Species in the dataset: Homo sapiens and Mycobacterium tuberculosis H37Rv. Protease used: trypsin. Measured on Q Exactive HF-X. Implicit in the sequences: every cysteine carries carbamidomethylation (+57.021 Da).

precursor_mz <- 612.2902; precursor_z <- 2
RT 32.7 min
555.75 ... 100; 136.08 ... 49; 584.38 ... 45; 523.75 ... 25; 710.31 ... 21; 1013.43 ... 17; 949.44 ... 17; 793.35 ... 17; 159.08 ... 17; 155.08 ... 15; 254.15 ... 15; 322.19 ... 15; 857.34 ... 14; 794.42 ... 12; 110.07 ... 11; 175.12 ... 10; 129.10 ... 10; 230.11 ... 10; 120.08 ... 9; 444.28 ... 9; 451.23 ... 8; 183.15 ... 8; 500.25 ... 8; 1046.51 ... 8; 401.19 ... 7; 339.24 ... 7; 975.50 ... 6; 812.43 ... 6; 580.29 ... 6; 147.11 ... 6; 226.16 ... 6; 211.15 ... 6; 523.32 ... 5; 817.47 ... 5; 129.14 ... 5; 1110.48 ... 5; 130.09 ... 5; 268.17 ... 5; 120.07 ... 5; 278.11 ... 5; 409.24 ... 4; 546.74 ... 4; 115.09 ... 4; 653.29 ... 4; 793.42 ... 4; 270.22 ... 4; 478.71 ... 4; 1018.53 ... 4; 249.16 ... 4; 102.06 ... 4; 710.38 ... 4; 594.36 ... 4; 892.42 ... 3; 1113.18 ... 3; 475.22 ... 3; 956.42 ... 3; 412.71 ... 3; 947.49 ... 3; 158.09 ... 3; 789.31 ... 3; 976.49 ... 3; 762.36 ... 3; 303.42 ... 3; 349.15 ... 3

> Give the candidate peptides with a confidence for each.
IPGVM[Oxidation]GSDEFR
Confidence: secure, 99%

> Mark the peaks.
175.12 y1, 322.19 y2, 451.23 y3, 653.29 y5, 710.31 y6, 857.34 y7, 956.42 y8, 478.71 y8 2+, 1013.43 y9, 1110.48 y10, 555.75 y10 2+, 211.15 b2, 268.17 b3, 158.09 y1-NH3, 793.35 y7-CH4SO, 892.42 y8-CH4SO, 949.44 y9-CH4SO, 523.75 y10-CH4SO 2+, 546.74 y10-H2O 2+, 183.15 a2, 580.29 precursor-CH4SO 2+, 254.15 internal-PGV, 401.19 internal-PGVM[Oxidation], 102.06 imm. E, 120.08 imm. F

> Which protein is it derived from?
Probable cytosol aminopeptidase (pepA, P9WHT3, Mycobacterium tuberculosis), residues 401 to 411.

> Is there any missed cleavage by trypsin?
No, none.

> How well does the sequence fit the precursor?
Theory gives m/z 612.2899; the error is then +0.5 ppm.